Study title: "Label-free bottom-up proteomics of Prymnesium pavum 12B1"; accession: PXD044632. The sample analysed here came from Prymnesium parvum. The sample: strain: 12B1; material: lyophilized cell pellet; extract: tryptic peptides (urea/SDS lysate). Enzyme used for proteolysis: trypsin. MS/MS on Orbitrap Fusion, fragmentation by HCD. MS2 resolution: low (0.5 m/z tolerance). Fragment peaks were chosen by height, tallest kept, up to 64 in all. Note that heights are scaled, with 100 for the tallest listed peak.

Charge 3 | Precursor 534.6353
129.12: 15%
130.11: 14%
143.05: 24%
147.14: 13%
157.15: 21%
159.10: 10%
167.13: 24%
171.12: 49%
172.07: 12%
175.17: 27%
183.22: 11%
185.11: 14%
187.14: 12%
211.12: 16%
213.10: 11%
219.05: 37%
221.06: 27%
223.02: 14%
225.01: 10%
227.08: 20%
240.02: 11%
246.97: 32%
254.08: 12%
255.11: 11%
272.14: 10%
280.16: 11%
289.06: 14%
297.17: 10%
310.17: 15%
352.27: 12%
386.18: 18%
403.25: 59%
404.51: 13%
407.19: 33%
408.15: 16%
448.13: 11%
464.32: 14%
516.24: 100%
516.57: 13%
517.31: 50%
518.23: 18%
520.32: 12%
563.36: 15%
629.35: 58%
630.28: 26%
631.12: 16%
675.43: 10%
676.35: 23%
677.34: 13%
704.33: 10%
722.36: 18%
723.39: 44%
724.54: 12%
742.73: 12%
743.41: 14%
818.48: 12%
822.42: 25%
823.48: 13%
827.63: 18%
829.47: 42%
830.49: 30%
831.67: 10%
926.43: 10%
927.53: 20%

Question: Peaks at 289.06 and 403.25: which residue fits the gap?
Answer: The gap is 114.19, which matches asparagine (N), residue mass 114.04.

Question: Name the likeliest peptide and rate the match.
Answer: VGPPPDLPSLLLNNR - near certain, 99%

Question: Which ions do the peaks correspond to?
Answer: a2 (129.12); b2 or y1-H2O (157.15); y1 (175.17); b3 (254.08); y2-NH3 (272.14); y2 (289.06); y3-NH3 (386.18); y3 (403.25); y4 (516.24); y9(2+) (520.32); b6 (563.36); y5 (629.35); y5+i (630.28); b7 (676.35); y13(2+) (723.39); y7 (829.47)

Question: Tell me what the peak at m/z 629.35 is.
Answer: The peak at m/z 629.35 belongs to y5, i.e. the last 5 residues (LLNNR), charge 1+.